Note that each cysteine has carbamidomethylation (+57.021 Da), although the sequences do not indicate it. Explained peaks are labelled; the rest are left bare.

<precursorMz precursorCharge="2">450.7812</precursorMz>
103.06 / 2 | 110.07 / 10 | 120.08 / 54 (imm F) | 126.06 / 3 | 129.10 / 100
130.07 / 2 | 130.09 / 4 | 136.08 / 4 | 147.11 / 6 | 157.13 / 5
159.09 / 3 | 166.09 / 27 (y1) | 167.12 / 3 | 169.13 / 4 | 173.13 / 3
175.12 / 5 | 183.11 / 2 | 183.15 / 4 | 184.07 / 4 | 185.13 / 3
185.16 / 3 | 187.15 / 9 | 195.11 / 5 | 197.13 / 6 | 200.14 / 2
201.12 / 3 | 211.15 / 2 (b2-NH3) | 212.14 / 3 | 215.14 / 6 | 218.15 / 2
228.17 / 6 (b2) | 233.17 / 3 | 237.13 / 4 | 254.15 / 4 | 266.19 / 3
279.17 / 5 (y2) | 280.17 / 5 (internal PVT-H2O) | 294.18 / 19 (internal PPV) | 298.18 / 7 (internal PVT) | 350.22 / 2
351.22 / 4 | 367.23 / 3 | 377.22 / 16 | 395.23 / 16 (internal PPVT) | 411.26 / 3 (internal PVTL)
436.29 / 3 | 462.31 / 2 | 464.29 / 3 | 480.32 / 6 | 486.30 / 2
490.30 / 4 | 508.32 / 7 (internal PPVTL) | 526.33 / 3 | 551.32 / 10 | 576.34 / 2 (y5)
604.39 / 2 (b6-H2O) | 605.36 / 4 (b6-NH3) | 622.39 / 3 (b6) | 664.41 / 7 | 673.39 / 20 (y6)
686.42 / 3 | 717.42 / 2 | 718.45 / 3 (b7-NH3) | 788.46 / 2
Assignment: VKPPVTLF, probability 90%
Modifications: none | Monoisotopic mass: 899.5480 Da | Error: -0.2 ppm | Backbone bonds with an ion: 4 of 7 | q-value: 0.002 | Source protein: ATP synthase subunit 5, mitochondrial (atp-5, Q9P602) | Position in protein: 31-38 | Observed mass: 899.548 Da | Termini: one end was not made by the enzyme | Residues the ladder does not order: V1-K2, P4-T6

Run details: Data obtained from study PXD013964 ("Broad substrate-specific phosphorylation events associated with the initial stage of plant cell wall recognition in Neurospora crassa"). Sample organism: Neurospora crassa. Conditions of this sample: strain: FGSC 2489; genotype: wild type; medium: Vogel's salts, pre-grown on 2% sucrose; treatment: D-galacturonic acid + L-rhamnose; dose: 1 mM each; time: 2 minute. The digesting enzyme was trypsin. The measurements were made on Q Exactive.